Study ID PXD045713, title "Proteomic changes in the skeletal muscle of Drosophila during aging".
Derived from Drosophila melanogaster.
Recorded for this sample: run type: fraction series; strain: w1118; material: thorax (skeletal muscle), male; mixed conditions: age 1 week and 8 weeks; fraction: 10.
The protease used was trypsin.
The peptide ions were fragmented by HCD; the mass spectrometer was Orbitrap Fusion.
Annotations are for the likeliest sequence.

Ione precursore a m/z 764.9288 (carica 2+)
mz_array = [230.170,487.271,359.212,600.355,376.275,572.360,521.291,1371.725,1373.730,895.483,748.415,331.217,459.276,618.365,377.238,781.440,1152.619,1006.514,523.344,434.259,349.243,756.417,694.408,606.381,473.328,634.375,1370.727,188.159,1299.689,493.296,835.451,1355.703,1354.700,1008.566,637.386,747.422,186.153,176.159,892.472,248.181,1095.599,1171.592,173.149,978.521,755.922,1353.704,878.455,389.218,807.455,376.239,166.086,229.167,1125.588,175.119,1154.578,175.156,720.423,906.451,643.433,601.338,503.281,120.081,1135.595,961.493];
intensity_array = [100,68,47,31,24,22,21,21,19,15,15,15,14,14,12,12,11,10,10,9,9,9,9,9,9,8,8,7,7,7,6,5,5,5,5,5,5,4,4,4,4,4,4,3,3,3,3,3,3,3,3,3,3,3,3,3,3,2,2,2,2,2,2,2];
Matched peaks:
m/z 120.08: imm. F
m/z 230.17: intact tag
m/z 349.24: a1
m/z 376.28: y1
m/z 377.24: b1
m/z 434.26: b2
m/z 493.30: a3
m/z 503.28: b3-H2O
m/z 521.29: b3
m/z 523.34: y2
m/z 606.38: a4
m/z 634.38: b4
m/z 637.39: y3
m/z 694.41: y4
m/z 720.42: a5
m/z 748.42: b5
m/z 755.92: parent-H2O^2+
m/z 756.42: parent-NH3^2+
m/z 781.44: y5
m/z 807.46: a6
m/z 835.45: b6
m/z 878.46: y6-NH3
m/z 892.47: b7
m/z 895.48: y6
m/z 978.52: a8
m/z 1006.51: b8
m/z 1008.57: y7
m/z 1095.60: y8
m/z 1152.62: y9
Top hit: (+229.16)-FGSINSGNFK(+229.16)
Probability correct: 0.99
Other contenders: n/a
Molecular formula: C64[13C]8H111N15[15N]2O19
Monoisotopic mass: 1527.8451 Da
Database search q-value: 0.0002
Protein: 26S proteasome non-ATPase regulatory subunit 9 (CG9588, Q9VFS8)
Organism: Drosophila melanogaster
Observed mass: 1527.843 Da
Residues whose order the peaks leave open: none